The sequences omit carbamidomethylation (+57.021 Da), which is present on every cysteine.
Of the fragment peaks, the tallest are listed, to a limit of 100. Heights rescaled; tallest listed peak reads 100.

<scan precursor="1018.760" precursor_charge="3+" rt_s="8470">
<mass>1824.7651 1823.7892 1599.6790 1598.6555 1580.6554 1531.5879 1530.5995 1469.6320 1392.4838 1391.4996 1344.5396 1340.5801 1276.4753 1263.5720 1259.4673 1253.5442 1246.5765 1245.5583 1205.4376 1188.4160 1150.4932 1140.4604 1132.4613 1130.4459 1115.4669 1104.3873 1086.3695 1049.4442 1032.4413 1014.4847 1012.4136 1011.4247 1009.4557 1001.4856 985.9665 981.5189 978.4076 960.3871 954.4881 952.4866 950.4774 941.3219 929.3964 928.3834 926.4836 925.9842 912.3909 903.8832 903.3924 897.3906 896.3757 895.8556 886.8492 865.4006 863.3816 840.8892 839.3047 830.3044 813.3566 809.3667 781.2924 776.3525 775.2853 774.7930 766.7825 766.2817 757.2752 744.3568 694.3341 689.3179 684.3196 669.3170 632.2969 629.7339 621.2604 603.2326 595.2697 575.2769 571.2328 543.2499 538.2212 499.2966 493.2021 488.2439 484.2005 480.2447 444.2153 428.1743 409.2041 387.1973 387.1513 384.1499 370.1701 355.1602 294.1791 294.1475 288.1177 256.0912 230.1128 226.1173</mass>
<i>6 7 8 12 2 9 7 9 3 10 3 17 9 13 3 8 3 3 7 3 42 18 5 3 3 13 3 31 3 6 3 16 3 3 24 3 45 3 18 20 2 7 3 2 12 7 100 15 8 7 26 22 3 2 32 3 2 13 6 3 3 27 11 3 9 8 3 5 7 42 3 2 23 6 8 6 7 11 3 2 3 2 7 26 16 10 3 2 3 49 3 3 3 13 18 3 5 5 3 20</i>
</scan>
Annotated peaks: y3 +PDR = 387.1973 | y4 +T = 488.2439 | y5 +S = 575.2769 | y6 +G = 632.2969 | y7 +G = 689.3179 | y8 +S = 776.3525 | y9 +S = 863.3816 | y10 +D = 978.4076 | y11 +A = 1049.4442 | y12 +T = 1150.4932 | y13 +L = 1263.5720 | b5 = 493.2021 | b6 +Q = 621.2604 | b7 +C = 781.2924 | b8 +C = 941.3219 | b9 +Y = 1104.3873 | b10 +T = 1205.4376 | b11 +A = 1276.4753 | b12 +D = 1391.4996 | y3-NH3 = 370.1701 | y13-H2O = 1245.5583 | y15-NH3(2+) = 744.3568 | b9-H2O = 1086.3695 | internal TQ = 230.1128 | internal TAD = 288.1177
First choice: YGSGQQCCYTADGTQLLTADSSGGSTPDR selected as M+1
Reliability: very likely
Modified residues: only the fixed ones
Molecular formula: C122H189N37O51S2
Theoretical neutral mass: 3052.2775 Da
Explained intensity: 40%
Cleavages seen: 19 of 28
From protein: Sushi domain-containing protein 2 (SUSD2, Q9UGT4)
Residues: 360-388
Protein's organism: Homo sapiens
Order not fixed by the main ion series: Y1-Q5, G13-L16, P27-R29

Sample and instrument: The specimen is from Homo sapiens. Experimental condition: material: glioblastoma cell line cells. MS/MS fragmentation: HCD.